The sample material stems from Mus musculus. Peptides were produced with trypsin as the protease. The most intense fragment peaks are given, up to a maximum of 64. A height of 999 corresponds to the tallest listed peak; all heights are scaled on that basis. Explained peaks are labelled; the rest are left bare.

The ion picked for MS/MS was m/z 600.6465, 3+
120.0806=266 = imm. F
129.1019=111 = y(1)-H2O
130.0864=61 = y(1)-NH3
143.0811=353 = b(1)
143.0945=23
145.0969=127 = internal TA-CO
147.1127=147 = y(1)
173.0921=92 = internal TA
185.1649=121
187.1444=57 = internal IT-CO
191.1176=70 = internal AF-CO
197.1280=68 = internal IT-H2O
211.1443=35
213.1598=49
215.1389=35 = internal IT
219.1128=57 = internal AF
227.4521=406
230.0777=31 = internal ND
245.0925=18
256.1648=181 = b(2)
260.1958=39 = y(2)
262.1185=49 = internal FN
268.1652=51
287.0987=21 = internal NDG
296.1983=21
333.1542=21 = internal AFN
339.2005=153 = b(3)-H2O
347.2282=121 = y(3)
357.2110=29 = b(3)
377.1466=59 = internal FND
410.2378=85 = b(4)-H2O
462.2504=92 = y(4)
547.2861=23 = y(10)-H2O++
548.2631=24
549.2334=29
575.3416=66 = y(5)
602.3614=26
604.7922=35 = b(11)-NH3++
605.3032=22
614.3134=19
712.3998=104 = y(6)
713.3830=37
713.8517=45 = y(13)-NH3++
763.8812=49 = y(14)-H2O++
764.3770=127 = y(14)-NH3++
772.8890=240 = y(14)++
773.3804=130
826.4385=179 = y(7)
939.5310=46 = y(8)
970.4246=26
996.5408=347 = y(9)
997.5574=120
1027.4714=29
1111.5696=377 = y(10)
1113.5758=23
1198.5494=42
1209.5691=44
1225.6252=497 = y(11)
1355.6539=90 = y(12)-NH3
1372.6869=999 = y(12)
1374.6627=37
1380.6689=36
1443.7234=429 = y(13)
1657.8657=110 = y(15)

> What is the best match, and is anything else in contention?
(carb)-VITAFNDGLNHLDSLK 0.85; alternatively something unlisted 0.15

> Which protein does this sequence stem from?
Hemoglobin subunit beta-1 (Hbb-b1, P02088), residues 68 to 83 (shared; other genes: 2).

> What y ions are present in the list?
y1, y2, y3, y4, y5, y6, y7, y8, y9, y10, y11, y12, y13, y14 and y15.

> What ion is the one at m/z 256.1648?
The ion b(2) gives the peak at m/z 256.1648; it corresponds to the first 2 residues (VI), charge 1+.

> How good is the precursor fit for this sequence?
m/z (calc) = 600.6477; error = -2.0 ppm.